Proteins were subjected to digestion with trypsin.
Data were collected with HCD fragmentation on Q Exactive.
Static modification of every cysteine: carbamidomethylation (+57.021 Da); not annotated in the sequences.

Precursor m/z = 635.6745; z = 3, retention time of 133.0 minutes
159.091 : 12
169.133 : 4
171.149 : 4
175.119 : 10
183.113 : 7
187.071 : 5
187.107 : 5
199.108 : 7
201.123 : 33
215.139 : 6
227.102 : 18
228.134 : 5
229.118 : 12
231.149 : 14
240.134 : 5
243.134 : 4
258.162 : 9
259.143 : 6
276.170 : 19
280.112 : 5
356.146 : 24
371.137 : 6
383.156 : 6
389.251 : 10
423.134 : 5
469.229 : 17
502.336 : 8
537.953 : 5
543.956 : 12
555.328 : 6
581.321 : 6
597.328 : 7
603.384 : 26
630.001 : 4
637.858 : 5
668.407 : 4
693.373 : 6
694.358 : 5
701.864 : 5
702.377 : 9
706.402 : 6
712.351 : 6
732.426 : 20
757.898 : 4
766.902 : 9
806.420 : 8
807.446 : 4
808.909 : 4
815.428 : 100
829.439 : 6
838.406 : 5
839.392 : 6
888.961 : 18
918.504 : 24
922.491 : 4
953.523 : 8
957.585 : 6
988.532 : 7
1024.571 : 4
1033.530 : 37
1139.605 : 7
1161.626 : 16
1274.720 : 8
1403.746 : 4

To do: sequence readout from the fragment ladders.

For the precursor at m/z 635.6745 in charge state 3+, the neutral mass is 1904.002 Da.

y series, reading in from the C-terminus, initial value water plus a proton (19.018):
y1 175.119: +156.101 = R
y3 389.251: +214.132 = possibly L/I + T (order not shown)
y4 502.336: +113.085 = L/I
y5 603.384: +101.048 = T
y6 732.426: +129.042 = E
y7 918.504: +186.078 = W
y8 1033.530: +115.026 = D
y9 1161.626: +128.096 = K
y10 1274.720: +113.094 = L/I
y11 1403.746: +129.026 = E
Gap between the last y ion and the whole peptide (MH+): 501.26 = residues not identified by this step

Putting the steps together: <gap 501.26>ELKDWETL<gap 214.132>R. This is not a full sequence. Read L as L or I.

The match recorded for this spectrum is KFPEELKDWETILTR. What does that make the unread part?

- KFPE: calculated 501.259, observed 501.26
- LT: calculated 214.132, observed 214.132
Peptide mass: 1904.004 Da (calculated).

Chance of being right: 0.99
Ions assigned: y1 (175.12), y3 (389.25), y4 (502.34), y5 (603.38), y6 (732.43), y7 (918.50), y8 (1033.53), y9 (1161.63), y9^2+ (581.32), y10 (1274.72), y10^2+ (637.86), y11 (1403.75), y11^2+ (702.38), y12^2+ (766.90), y13^3+ (543.96), y14^2+ (888.96), b2 (276.17), b13^2+ (815.43), y11-H2O^2+ (693.37), y12-H2O^2+ (757.90), b2-H2O (258.16), b2-NH3 (259.14), b13-H2O^2+ (806.42), p-NH3^3+ (630.00), int(PE-CO) (199.11), int(TI) (215.14), int(PE) (227.10), int(EL) (243.13), int(PEE) (356.15), int(PEEL) (469.23), int(PEELK) (597.33), int(PEELKD) (712.35), Imm-W (159.09)